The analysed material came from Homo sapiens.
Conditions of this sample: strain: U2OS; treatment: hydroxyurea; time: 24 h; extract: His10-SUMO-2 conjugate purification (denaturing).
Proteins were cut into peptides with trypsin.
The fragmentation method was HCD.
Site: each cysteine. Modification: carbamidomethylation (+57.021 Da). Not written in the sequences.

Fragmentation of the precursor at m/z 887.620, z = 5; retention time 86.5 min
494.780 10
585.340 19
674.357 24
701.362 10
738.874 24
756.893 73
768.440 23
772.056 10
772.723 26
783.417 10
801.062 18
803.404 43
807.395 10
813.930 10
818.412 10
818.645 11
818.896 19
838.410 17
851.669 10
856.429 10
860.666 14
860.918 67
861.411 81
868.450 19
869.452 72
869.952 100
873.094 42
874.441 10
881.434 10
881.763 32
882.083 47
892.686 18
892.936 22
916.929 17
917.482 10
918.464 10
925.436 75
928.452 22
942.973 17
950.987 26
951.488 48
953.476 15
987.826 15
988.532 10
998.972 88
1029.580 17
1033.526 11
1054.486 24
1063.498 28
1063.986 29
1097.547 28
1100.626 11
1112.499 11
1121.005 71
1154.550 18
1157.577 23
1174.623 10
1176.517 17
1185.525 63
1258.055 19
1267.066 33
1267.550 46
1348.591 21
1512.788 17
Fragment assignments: {"869.952": "b15++ isotope", "998.972": "y16++", "925.436": "y15++", "756.893": "b13++", "869.452": "b15++", "1121.005": "y18++", "860.918": "y14++", "1185.525": "y19++", "951.488": "b16++ isotope", "803.404": "y13++", "1267.066": "y20++", "1063.498": "y17++", "950.987": "b16++", "674.357": "y11++", "738.874": "y12++", "1054.486": "y17-H2O++", "1348.591": "y21++", "1258.055": "y20-H2O++", "585.340": "b5+", "1154.550": "b19++", "1176.517": "y19-H2O++", "916.929": "y15-NH3++", "1512.788": "b13+", "1112.499": "y18-NH3++", "494.780": "y8++"}
Possible identities:
1. LPNFLSVEPRPFDPQYYEDEFEDEEMLDEEGRTRLK as its M+1 isotope (confidence 90%)
PTMs: none
Formula: C197H290N48O67S
Calculated monoisotopic mass: 4432.0482 Da
Matched intensity: 57%
From protein: RNA polymerase-associated protein LEO1 (LEO1, Q8WVC0)
Position in protein: 378-413
Precursor neutral mass: 4433.064 Da (M+1 peak)
Order not fixed by the main ion series: L1-L5, S6-D13, P14-Q15, M26-D28, E29-K36